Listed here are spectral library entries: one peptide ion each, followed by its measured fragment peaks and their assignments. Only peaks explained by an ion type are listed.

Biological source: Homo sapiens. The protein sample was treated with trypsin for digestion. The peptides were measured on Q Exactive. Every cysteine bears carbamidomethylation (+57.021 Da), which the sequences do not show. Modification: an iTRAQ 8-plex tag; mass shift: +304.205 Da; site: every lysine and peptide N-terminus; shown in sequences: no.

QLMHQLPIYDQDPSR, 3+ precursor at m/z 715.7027
101.071  132 [Imm-Q]
110.072  1000 [Imm-H]
136.076  191 [Imm-Y]
175.119  225 [y(1)]
266.125  106 [int(HQ)]
359.204  578 [y(3)]
407.730  166 [b(4)++]
433.268  273 [b(1)]
471.759  260 [b(5)++]
546.353  292 [b(2)]
602.292  120 [y(5)]
677.393  389 [b(3)]
814.453  111 [b(4)]
880.376  105 [y(7)]
1090.515  210 [y(9)]
Confidence: confident, 99%

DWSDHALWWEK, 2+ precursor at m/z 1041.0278
110.072  1000 [Imm-H]
305.208  523 [whole tag]
420.236  851 [b(1)]
451.316  921 [y(1)]
508.740  227 [b(6)++]
808.374  459 [b(4)]
945.430  239 [b(5)]
1016.470  218 [b(6)]
Confidence: fairly confident, 90%